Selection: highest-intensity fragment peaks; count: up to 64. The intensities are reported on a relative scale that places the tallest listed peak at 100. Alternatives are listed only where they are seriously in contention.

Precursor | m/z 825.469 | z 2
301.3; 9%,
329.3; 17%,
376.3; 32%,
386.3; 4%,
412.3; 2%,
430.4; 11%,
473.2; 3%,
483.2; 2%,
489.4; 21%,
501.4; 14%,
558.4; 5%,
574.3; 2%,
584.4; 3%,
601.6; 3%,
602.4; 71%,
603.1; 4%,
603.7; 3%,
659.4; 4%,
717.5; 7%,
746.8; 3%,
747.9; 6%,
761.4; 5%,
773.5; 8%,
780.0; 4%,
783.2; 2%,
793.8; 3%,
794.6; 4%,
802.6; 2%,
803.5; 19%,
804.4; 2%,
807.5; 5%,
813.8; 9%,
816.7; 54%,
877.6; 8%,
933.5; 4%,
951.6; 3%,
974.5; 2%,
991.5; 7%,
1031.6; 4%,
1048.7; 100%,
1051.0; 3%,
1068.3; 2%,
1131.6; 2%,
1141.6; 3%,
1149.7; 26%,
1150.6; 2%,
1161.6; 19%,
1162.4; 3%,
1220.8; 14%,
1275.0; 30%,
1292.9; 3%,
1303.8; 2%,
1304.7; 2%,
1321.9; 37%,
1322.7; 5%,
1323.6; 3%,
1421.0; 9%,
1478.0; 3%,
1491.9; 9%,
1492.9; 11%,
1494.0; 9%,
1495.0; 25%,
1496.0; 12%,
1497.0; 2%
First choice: [+229.1629]-VTATGNC[+57.0215]DIIK[+229.1629] (0.99)
Explained intensity: 68% | Cleavages seen: 9 of 10 | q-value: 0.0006 | Protein: Adenosylhomocysteinase (PAPYR_7721, A0ABQ8UEP3) | Protein positions: 307-317 | Neutral mass: 1648.923 Da | Specificity: one end was not made by the enzyme | Residues the ladder does not order: D8-I9
Explained peaks:
y1 376.3
y2 489.4
y4 717.5
y5 877.6
y6 991.5
y7 1048.7
y8 1149.7
y9 1220.8
y10 1321.9
b1 329.3
b2 430.4
b3 501.4
b5 659.4
b6 773.5
b7 933.5
b9 1161.6
y6-17 974.5
y8-18 1131.6
y10-18 1303.8
b2-18 412.3
b4-18 584.4
a1 301.3
b4 or y3 602.4
precursor-18(2+) 816.7
y8+i 1150.6
y10+i 1322.7

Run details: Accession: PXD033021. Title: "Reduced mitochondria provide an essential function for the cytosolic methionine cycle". The sample material stems from Paratrimastix pyriformis. The sample: material: cells; tmt channels: differential centrifugation subcellular fractions (LOPIT). Protease for the digest: trypsin. Fragmentation by CID; spectra measured on Orbitrap Fusion. MS2 resolution: low (0.5 m/z tolerance).